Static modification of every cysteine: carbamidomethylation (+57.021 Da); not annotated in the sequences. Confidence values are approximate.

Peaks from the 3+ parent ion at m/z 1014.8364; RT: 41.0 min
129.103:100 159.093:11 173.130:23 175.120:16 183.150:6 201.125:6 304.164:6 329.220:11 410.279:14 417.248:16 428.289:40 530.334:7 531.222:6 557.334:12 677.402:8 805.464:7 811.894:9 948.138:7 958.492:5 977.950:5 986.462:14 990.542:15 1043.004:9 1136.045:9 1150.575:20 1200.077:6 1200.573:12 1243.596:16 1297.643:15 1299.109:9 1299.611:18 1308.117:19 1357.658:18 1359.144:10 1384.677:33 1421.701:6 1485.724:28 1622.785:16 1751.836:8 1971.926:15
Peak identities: 159.093 -> immonium W, 173.130 -> a_2, 175.120 -> y_1, 201.125 -> b_2, 304.164 -> y_2, 329.220 -> b_3, 410.279 -> b_4-H2O, 417.248 -> y_3, 428.289 -> b_4, 530.334 -> y_4, 531.222 -> int YEHT, 557.334 -> b_5, 677.402 -> y_5, 805.464 -> y_6, 811.894 -> y_13²⁺, 948.138 -> y_24³⁺, 977.950 -> y_16-NH3²⁺, 986.462 -> y_16²⁺, 990.542 -> y_8, 1043.004 -> y_17²⁺, 1136.045 -> y_18²⁺, 1150.575 -> y_9, 1200.077 -> y_20²⁺, 1200.573 -> y_20²⁺ 13C, 1243.596 -> y_21²⁺, 1297.643 -> y_10, 1299.109 -> y_22-H2O²⁺, 1299.611 -> y_22-H2O²⁺ 13C, 1308.117 -> y_22²⁺, 1357.658 -> y_23²⁺, 1384.677 -> y_11, 1421.701 -> y_24²⁺, 1485.724 -> y_12, 1622.785 -> y_13, 1751.836 -> y_14, 1971.926 -> y_16
Call: SLKVESGAWIGYEHTSFCGQQFILER
Confidence: 99%
Elemental formula: C137H204N36O41S; Monoisotopic mass: 3041.4705 Da; Protein: Beta-crystallin A3 (CRYBA1, P05813); Taxon: Homo sapiens; Precursor neutral mass: 3041.487 Da; Residues whose order the peaks leave open: S1-L2, G7-A8, G11-Y12, G19-Q20

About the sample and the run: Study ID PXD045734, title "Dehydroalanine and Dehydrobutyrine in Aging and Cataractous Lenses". The sample under study is from Homo sapiens. The digestion used trypsin. Instrument: Q Exactive; fragmentation: HCD.